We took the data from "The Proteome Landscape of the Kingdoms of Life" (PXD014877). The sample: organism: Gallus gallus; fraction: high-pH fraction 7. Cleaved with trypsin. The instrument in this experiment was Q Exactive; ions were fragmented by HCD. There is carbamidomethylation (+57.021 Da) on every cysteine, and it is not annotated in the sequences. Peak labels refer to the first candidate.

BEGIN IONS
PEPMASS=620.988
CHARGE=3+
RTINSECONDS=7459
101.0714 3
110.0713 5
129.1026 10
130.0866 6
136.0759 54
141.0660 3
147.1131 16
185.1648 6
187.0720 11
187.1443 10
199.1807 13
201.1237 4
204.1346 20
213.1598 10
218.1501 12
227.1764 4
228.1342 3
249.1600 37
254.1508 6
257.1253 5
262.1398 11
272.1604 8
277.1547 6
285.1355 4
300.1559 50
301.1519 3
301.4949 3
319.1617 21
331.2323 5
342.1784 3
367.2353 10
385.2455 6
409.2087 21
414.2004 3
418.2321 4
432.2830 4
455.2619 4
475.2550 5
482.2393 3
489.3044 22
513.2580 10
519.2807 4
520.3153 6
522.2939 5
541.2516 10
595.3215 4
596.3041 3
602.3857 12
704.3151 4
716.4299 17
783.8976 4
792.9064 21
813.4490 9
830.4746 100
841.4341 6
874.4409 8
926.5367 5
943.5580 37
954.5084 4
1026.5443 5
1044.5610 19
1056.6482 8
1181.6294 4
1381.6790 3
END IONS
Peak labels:
m/z 147.1131: y1
m/z 204.1346: y2
m/z 319.1617: y3
m/z 418.2321: y4
m/z 519.2807: y5
m/z 1044.5610: y10
m/z 1181.6294: y11
m/z 792.9064: y15^2
m/z 874.4409: y16^2
m/z 277.1547: b2
m/z 409.2087: b7^2
m/z 129.1026: y1-18
m/z 130.0866: y1-17
m/z 301.1519: y3-18
m/z 1026.5443: y10-18
m/z 783.8976: y15-18^2
m/z 249.1600: a2
m/z 257.1253: int. GAQ
m/z 101.0714: Q immonium
m/z 110.0713: H immonium
m/z 136.0759: Y immonium
Match: LYGAQFHPEVSLTVN(deam)GK [99%]
Theoretical neutral mass: 1859.9418 Da | Matched intensity: 37% | Backbone bonds with an ion: 9 of 16 | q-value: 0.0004